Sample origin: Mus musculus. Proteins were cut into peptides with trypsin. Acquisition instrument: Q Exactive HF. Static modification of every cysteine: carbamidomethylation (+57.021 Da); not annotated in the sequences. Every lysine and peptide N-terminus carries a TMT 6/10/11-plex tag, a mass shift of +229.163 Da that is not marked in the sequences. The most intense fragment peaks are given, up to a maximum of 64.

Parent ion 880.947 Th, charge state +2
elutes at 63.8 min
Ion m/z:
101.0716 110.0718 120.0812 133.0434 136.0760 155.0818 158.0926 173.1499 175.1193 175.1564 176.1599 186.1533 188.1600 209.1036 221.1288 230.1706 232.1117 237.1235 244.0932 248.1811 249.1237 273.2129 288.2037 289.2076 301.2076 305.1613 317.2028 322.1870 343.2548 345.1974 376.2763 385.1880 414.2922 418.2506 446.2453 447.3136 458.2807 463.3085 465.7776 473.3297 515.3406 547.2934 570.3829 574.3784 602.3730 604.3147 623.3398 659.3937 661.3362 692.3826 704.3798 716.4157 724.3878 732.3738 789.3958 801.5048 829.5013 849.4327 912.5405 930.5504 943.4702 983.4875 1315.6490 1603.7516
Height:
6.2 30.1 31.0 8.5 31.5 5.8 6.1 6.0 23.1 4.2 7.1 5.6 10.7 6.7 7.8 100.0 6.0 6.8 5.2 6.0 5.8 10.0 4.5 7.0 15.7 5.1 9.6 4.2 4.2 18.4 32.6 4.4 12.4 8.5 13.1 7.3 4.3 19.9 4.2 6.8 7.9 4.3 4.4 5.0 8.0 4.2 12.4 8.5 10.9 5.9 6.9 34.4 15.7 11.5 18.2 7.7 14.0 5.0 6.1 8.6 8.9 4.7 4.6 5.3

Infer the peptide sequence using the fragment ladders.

Precursor record: m/z 880.947 | charge 2+ | neutral mass 1759.879 Da.

y ladder, read from the C-terminal end, beginning with water plus a proton (19.018):
y1 175.1193: +156.1015 = R
y2 322.1870: +147.0677 = F
y? 1315.6490: +993.4620 = an unassigned stretch
Taking the last y ion from MH+ leaves 445.24 = a gap (could be D + T, or E + S, after taking off the terminal +229.16, in either order)

Reading from the N-terminal end, the b series starts at a proton (1.007):
b1 317.2028: +316.1955 = S with the terminal +229.16
b2 446.2453: +129.0425 = E
b3 547.2934: +101.0481 = T
b4 604.3147: +57.0213 = G
b5 661.3362: +57.0215 = G
b6 732.3738: +71.0376 = A
b7 789.3958: +57.0220 = G
b9 943.4702: +154.0744 = a gap (could be G + P, in either order)

Given the precursor mass, the b ion at 943.4702 and the y ion at 322.1870 break bonds that are 496.24 apart: an unassigned stretch

What the steps support is SETGGAG<154.0744><496.24>FR; they leave the rest open.

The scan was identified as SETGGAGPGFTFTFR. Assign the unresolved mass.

154.0744: PG, 154.074 by calculation
496.24: FTFT, 496.232 by calculation
The peptide's calculated mass is 1759.873 Da.

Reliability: 99%
Peak labels: y1 (175.1193), y2 (322.1870), y13 (1315.6490), b1 (317.2028), b2 (446.2453), b3 (547.2934), b4 (604.3147), b5 (661.3362), b6 (732.3738), b7 (789.3958), b9 (943.4702), y1-NH3 (158.0926), y2-NH3 (305.1613), a1 (289.2076), a2 (418.2506), a6 (704.3798), Imm-F (120.0812), intact tag (230.1706)